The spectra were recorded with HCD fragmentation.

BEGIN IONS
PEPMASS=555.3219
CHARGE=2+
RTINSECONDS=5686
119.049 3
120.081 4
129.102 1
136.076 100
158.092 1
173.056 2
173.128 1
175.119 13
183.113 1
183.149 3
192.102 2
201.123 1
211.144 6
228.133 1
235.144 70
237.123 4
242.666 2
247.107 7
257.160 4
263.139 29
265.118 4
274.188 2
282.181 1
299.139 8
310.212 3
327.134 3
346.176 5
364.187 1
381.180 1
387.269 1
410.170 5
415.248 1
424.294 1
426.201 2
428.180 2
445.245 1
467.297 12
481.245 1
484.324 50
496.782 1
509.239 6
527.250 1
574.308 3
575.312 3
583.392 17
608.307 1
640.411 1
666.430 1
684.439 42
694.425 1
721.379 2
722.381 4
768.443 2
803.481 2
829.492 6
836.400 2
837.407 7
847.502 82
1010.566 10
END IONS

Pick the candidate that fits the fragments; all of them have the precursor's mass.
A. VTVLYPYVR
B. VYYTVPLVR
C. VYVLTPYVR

VYYTVPLVR, candidate B. Matched fragment ions of the b and y series: 4 for A, 12 for B and 5 for C.

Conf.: almost certain
Peak labels: 136.076 (Y immonium); 847.502 (y7); 235.144 (a2); 484.324 (y4); 684.439 (y6); 263.139 (b2); 583.392 (y5); 175.119 (y1); 467.297 (y4-NH3); 1010.566 (y8); 299.139 (internal-YY-CO); 247.107 (internal-YT-H2O); 211.144 (internal-PL); 829.492 (y7-H2O); 509.239 (b4-H2O); 346.176 (internal-YTV-H2O); 410.170 (internal-YYT-H2O); 265.118 (internal-YT); 257.160 (y2-NH3); 237.123 (internal-YT-CO); 183.149 (internal-PL-CO); 310.212 (internal-VPL); 327.134 (internal-YY); 428.180 (internal-YYT); 242.666 (y4(2+)); 274.188 (y2); 426.201 (b3); 173.128 (internal-TV-CO); 158.092 (y1-NH3); 415.248 (y7-H2O(2+)); 201.123 (internal-TV); 496.782 (y8-H2O(2+)); 387.269 (y3); 183.113 (internal-TV-H2O); 666.430 (y6-H2O); 527.250 (b4); 608.307 (b5-H2O); 364.187 (internal-YTV)